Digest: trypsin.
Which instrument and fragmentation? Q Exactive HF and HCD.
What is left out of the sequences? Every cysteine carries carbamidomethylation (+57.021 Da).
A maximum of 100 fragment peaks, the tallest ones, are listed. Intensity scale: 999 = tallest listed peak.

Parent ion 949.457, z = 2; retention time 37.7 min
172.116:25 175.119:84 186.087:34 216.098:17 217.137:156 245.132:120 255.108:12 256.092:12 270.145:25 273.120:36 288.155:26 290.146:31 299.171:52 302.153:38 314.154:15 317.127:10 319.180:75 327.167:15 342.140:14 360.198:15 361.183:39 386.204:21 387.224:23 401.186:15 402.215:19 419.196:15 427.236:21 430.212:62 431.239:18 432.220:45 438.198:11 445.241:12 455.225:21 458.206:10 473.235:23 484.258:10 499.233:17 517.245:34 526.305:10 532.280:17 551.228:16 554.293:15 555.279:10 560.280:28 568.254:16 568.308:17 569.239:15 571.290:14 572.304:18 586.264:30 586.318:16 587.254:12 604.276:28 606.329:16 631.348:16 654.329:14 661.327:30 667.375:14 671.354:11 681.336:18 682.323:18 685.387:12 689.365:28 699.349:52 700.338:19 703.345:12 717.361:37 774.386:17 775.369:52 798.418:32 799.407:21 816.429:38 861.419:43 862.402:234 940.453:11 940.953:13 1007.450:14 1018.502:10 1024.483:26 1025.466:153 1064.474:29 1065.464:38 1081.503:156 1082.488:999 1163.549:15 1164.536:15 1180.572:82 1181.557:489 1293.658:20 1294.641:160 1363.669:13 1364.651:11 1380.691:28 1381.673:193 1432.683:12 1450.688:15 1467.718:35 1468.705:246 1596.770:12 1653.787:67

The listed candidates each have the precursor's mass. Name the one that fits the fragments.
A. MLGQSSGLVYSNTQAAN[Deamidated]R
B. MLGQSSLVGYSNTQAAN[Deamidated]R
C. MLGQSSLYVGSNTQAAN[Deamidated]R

Option B.

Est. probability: 0.99
Identified fragments: 175.119 is y1 | 290.146 is y2 | 361.183 is y3 | 432.220 is y4 | 560.280 is y5 | 661.327 is y6 | 775.369 is y7 | 862.402 is y8 | 1025.466 is y9 | 1082.488 is y10 | 1181.557 is y11 | 1294.641 is y12 | 1381.673 is y13 | 1468.705 is y14 | 1596.770 is y15 | 1653.787 is y16 | 245.132 is b2 | 302.153 is b3 | 430.212 is b4 | 517.245 is b5 | 604.276 is b6 | 717.361 is b7 | 816.429 is b8 | 273.120 is y2-NH3 | 1007.450 is y9-H2O | 1064.474 is y10-H2O | 1065.464 is y10-NH3 | 1163.549 is y11-H2O | 1164.536 is y11-NH3 | 1363.669 is y13-H2O | 1364.651 is y13-NH3 | 1450.688 is y14-H2O | 499.233 is b5-H2O | 586.264 is b6-H2O | 587.254 is b6-NH3 | 699.349 is b7-H2O | 700.338 is b7-NH3 | 798.418 is b8-H2O | 799.407 is b8-NH3 | 1018.502 is b10-H2O | 217.137 is a2 | 402.215 is a4 | 689.365 is a7 | 940.453 is precursor-H2O^2 | 940.953 is precursor-NH3^2 | 186.087 is GQ internal | 216.098 is QS internal | 270.145 is SSL-H2O internal | 288.155 is SSL internal | 299.171 is LGQ internal | 386.204 is LGQS internal | 387.224 is SSLV internal